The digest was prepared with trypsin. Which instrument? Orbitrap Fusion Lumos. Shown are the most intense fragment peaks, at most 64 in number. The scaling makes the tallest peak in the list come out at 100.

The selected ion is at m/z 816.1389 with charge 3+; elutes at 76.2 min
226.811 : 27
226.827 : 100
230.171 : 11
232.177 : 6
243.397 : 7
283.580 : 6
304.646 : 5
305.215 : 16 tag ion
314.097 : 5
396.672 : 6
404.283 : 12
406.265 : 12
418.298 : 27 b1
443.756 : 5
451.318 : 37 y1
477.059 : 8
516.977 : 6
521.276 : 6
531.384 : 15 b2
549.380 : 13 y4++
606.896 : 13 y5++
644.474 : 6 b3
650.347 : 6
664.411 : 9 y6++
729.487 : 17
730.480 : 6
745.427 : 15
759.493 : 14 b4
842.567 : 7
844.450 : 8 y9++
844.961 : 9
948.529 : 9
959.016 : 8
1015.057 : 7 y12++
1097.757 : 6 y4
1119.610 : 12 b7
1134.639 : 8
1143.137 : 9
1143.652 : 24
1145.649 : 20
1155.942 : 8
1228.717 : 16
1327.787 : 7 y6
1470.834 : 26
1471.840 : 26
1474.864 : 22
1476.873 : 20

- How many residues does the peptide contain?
  13 residues in total.

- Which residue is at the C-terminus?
  The residue is lysine (K).

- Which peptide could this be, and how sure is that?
  * [TMTpro]-ILLDNMDN[Deamidated]DTLK[TMTpro]K[TMTpro], almost certain

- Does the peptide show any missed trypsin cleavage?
  The sequence shows 1: after K12.

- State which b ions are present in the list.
  b1, b2, b3, b4 and b7.

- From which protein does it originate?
  Probable nicotinate-nucleotide pyrophosphorylase [carboxylating] (nadC, Q6MJL3), residues 207 to 219.

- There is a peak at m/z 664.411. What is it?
  m/z 664.411: y6++, the last 6 residues (NDTLKK), charge 2+.